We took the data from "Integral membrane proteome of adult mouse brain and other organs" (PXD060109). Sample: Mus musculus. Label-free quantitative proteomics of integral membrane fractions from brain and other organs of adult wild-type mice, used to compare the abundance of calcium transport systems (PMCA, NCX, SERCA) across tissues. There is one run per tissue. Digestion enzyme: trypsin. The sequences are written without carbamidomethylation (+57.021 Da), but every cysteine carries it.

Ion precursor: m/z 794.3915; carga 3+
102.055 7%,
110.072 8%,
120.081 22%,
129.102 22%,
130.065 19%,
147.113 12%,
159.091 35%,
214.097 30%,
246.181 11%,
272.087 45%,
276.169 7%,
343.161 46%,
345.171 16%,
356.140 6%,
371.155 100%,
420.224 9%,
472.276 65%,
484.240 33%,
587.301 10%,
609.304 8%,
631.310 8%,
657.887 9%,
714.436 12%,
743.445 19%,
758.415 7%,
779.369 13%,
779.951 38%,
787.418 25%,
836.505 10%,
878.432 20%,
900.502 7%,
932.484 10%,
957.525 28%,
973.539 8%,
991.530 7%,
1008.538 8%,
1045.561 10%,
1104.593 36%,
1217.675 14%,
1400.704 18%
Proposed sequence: WWFDFKAPNSETEPLLSWK
Est. probability: 0.90
Runners-up: none found
Modified residues: none | Formula: C116H157N25O30 | Calculated monoisotopic mass: 2380.1528 Da | Precursor mass error: -0.1 ppm | Bond coverage: 5 of 18 | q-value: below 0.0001 | Source protein: Na(+)/dicarboxylate cotransporter 3 (Slc13a3, Q91Y63) | Protein positions: 399-417 | Organism: Mus musculus | Order not shown by the fragments: W1-A7, P8-E11, T12-E13, P14-L16, S17-W18
Assigned peaks:
102.055 7% <immonium E>,
110.072 8% <?>,
120.081 22% <immonium F>,
129.102 22% <y1-H2O>,
130.065 19% <?>,
147.113 12% <y1>,
159.091 35% <immonium W>,
214.097 30% <?>,
246.181 11% <?>,
272.087 45% <?>,
276.169 7% <?>,
343.161 46% <?>,
345.171 16% <a2>,
356.140 6% <?>,
371.155 100% <?>,
420.224 9% <y3>,
472.276 65% <?>,
484.240 33% <?>,
587.301 10% <?>,
609.304 8% <?>,
631.310 8% <?>,
657.887 9% <?>,
714.436 12% <?>,
743.445 19% <y6>,
758.415 7% <?>,
779.369 13% <?>,
779.951 38% <?>,
787.418 25% <?>,
836.505 10% <?>,
878.432 20% <?>,
900.502 7% <?>,
932.484 10% <?>,
957.525 28% <?>,
973.539 8% <y8>,
991.530 7% <?>,
1008.538 8% <?>,
1045.561 10% <?>,
1104.593 36% <?>,
1217.675 14% <?>,
1400.704 18% <y12>